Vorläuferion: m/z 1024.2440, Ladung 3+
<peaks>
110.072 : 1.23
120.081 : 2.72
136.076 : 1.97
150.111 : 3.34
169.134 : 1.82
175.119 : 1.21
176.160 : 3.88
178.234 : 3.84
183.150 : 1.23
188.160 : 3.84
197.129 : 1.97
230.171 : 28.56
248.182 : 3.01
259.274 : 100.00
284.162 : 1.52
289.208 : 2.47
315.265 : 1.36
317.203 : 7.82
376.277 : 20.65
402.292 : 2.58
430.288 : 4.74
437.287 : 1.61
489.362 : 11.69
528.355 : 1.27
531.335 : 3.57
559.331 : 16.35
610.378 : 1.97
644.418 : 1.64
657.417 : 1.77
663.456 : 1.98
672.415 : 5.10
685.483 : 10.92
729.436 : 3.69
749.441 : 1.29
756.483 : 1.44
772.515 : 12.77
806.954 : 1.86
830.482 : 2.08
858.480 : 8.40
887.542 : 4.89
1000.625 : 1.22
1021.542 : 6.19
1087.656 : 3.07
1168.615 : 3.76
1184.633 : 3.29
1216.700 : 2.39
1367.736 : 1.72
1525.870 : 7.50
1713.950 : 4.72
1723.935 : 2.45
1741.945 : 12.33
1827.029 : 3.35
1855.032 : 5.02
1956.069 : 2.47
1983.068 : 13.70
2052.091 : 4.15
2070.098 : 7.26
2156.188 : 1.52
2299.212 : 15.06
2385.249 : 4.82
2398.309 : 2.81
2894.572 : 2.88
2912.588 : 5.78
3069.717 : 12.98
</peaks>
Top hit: (+229.16)-SLELGEYFK(+229.16)SELESIDSPVIK(+229.16) - 99%
Calculated monoisotopic mass: 3069.7094 Da | Error: +0.2 ppm | Intensity explained: 54% | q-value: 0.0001 | Organism: Bacillus subtilis | Precursor neutral mass: 3069.710 Da
Peak identities:
mz,ion
376.277,y1 +K(+229.16)
489.362,y2 +I
685.483,y4 +PV
772.515,y5 +S
887.542,y6 +D
1000.625,y7 +I
1087.656,y8 +S
1216.700,y9 +E
317.203,b1 +(+229.16)-S
430.288,b2 +L
559.331,b3 +E
672.415,b4 +L
729.436,b5 +G
858.480,b6 +E
1021.542,b7 +Y
1168.615,b8 +F
1525.870,b9 +K(+229.16)
806.954,b10 2+ +S
1741.945,b11 +E
1855.032,b12 +L
2299.212,b16
1723.935,b11-H2O
1184.633,b17-H2O 2+
289.208,a1
402.292,a2
531.335,a3
644.418,a4
830.482,a6
1713.950,a11
1827.029,a12
169.134,internal PV-CO
197.129,internal PV
284.162,internal SPV
120.081,Imm-F
136.076,Imm-Y
230.171,intact tag

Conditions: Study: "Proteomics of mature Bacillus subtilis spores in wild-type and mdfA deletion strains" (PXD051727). Organism: Bacillus subtilis PY79. The sample: strain: PY79; material: mature spores; extract: high pH reversed-phase peptide fraction; fraction: 5. Proteolytic enzyme: trypsin. Data acquired on Orbitrap Fusion.